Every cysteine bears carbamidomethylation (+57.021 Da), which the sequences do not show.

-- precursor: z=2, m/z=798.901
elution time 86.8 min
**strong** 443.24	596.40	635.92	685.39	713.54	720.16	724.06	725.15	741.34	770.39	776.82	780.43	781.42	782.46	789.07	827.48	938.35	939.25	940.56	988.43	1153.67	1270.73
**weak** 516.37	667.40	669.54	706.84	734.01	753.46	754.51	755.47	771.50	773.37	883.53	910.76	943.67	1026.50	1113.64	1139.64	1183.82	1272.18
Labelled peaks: 706.84 -> y12++, 713.54 -> y5, 753.46 -> b8-NH3, 770.39 -> b8, 827.48 -> y6, 940.56 -> y7, 1183.82 -> y9
First choice: ALSAADQLNYDLFR (confidence 90%)
Modified residues: none
Chemical formula: C71H109N19O23
Calculated monoisotopic mass: 1595.7944 Da
Bonds covered: 5 of 13
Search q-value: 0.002
From protein: DUF885 domain-containing protein (MXAN_2860, Q1D8F2)
Residues: 90-103
Protein's organism: Myxococcus xanthus
Order taken from the database: A1-L2, S3-A5, D6-Q7, Y10-R14

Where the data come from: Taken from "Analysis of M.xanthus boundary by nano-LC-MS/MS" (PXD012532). This one is from Myxococcus xanthus DK 1622. Proteomics of Myxococcus xanthus colony boundaries formed between wild-type DK1622 and the incompatible immunity mutant ΔMXAN_0049 on agar plates. Cells from the boundary zone are compared with cells from non-boundary interaction zones (DK1622 against DK1622 and ΔMXAN_0049 against ΔMXAN_0049), with three biological replicates each. Conditions of this sample: strain: DK1622; material: colony cells from interaction zone; medium: CTT agar (1.5%); pairing: wild type with wild type (non-boundary); genotype: wild type. Proteins were proteolysed with trypsin. Instrument used: LTQ Orbitrap Velos. Fragmentation used: CID. The fragment scans are low resolution (about ±0.5 m/z).